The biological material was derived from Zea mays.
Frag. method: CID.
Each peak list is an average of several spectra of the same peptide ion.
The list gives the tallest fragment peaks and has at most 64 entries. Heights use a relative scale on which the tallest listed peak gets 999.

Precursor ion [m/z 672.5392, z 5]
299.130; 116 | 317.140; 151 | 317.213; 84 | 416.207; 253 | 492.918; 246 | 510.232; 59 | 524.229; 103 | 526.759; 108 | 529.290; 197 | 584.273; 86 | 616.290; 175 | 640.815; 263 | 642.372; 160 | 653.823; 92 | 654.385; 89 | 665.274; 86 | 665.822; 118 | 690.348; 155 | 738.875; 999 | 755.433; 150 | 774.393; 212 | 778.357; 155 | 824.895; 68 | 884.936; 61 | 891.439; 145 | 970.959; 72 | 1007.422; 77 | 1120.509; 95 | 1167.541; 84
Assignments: 738.875 = b(14)++, 640.815 = y(11)++, 416.207 = b(4), 492.918 = y(13)+++, 774.393 = y(14)++, 529.290 = b(5), 642.372 = b(6), 690.348 = y(12)++, 317.140 = b(3), 755.433 = y(7), 299.130 = b(3)-H2O, 526.759 = y(9)++, 653.823 = b(12)++, 654.385 = y(6), 584.273 = y(10)++, 317.213 = y(3), 1167.541 = y(10), 824.895 = b(16)++
Rank 1: TSQVIIMNHPGQIGN(+0.98)GYAPVLDC(+57.02)HTSHIAVK
Chance of being right: 90%
Alternative assignments: TSQVIIMN(+0.98)HPGQIGNGYAPVLDC(+57.02)HTSHIAVK (5%)
Mods: deamidation on N15 and carbamidomethylation on C23; Monoisotopic mass: 3357.6598 Da; Matched intensity: 75%; Bonds covered: 16 of 30; Protein: Elongation factor 1-alpha (EF1A, Q41803); Protein positions: 329-359; Protein's organism: Zea mays; Order not shown by the fragments: T1-Q3, M7-Q12, I13-G14, N15-G16, C23-H24, S26-I28, A29-K31